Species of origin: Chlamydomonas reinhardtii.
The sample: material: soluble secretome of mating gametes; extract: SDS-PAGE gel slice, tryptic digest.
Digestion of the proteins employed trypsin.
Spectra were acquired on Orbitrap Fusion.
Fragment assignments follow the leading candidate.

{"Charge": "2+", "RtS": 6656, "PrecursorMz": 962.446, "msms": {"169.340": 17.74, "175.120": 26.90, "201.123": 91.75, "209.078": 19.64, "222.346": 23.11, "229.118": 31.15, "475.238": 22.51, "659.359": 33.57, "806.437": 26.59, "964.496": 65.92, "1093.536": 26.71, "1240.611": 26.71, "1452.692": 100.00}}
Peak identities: y1+ = 175.120, a2+ = 201.123, b2+ = 229.118, y3+ = 475.238, y5+ = 659.359, y6+ = 806.437, y8+ = 964.496, y9+ = 1093.536, y10+ = 1240.611, y12+ = 1452.692
Ranked matches:
1. DLENPDFESAFAIYHR	0.99
PTMs: none | Chemical formula: C87H122N22O28 | Calculated monoisotopic mass: 1922.8799 Da | Share of listed intensity explained: 88% | Backbone bonds with an ion: 9 of 15 | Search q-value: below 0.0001 | Source protein: glutamate synthase (ferredoxin) (CHLRE_12g514050v5, A0A2K3D3L7) | Location: 296-311 | Observed mass: 1922.877 Da